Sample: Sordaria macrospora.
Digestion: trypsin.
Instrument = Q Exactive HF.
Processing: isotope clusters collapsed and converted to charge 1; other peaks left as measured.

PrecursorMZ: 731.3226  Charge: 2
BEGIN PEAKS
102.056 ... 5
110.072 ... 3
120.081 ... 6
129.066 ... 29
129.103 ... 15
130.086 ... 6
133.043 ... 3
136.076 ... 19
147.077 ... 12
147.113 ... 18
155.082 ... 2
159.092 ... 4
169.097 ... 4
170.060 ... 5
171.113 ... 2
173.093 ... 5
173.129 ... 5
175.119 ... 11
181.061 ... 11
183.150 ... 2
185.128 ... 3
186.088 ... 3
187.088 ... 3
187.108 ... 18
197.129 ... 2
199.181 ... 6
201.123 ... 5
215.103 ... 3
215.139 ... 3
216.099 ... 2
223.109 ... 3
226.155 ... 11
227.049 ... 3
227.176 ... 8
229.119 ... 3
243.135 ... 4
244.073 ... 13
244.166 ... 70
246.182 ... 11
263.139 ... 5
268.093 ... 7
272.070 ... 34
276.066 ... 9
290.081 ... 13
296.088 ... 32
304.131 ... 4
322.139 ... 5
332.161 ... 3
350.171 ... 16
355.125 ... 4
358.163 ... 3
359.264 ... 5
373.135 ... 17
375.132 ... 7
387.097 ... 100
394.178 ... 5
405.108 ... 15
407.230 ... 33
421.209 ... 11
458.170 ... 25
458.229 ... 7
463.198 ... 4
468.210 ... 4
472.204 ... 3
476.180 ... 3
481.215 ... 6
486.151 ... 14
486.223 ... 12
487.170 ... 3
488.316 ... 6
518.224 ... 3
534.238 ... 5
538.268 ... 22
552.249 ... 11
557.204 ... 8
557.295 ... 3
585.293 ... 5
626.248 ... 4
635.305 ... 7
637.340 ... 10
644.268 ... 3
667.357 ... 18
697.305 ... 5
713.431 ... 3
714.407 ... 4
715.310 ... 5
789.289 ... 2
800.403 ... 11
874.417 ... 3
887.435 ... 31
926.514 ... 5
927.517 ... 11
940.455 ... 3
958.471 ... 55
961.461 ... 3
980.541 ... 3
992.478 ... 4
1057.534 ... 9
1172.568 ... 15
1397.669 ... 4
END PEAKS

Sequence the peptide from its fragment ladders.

The precursor at m/z 731.3226, charge 2+, has a neutral mass of 1460.631 Da.

The y ladder begins at 19.018 (water plus a proton) and is read from the C-terminus:
y1 147.113: +128.095 = K
y2 244.166: +97.053 = P
y3 407.230: +163.064 = Y
y4 538.268: +131.038 = M
y5 637.340: +99.072 = V
y6 800.403: +163.063 = Y
y7 887.435: +87.032 = S
y8 958.471: +71.036 = A
y9 1057.534: +99.063 = V
y10 1172.568: +115.034 = D
Delta mass, final y ion to intact peptide (MH+): 289.07 = a gap consistent with C(+57.02) + E

b ladder as read from the N-terminus, with a proton (1.007) as the base:
b2 290.081: +289.074 = a gap consistent with C(+57.02) + E
b3 405.108: +115.027 = D

These singly charged ions give only part of the sequence: <gap 289.074>DVASYVMYPK.

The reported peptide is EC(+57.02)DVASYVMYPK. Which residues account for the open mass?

- EC(+57.02): calculated 289.073, observed 289.074
Peptide mass: 1460.632 Da (calculated).

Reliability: very high, 99%
Ions assigned: y1 (147.113), y2 (244.166), y3 (407.230), y4 (538.268), y5 (637.340), y6 (800.403), y7 (887.435), y8 (958.471), y9 (1057.534), y10 (1172.568), b2 (290.081), b3 (405.108), y1-H2O (129.103), y1-NH3 (130.086), y2-H2O (226.155), y8-H2O (940.455), b2-H2O (272.070), b3-H2O (387.097), b5-H2O (557.204), a1 (102.056), internal VA (171.113), internal DV-CO (187.108), internal DV (215.103), internal YV (263.139), internal C(+57.02)D (276.066), internal ASY-H2O (304.131), internal ASY (322.139), internal SYV-H2O (332.161), internal SYV (350.171), internal C(+57.02)DV (375.132), internal YVM (394.178), internal VASY (421.209), internal SYVM (481.215), Imm-C(cam) (133.043), Imm-Y (136.076)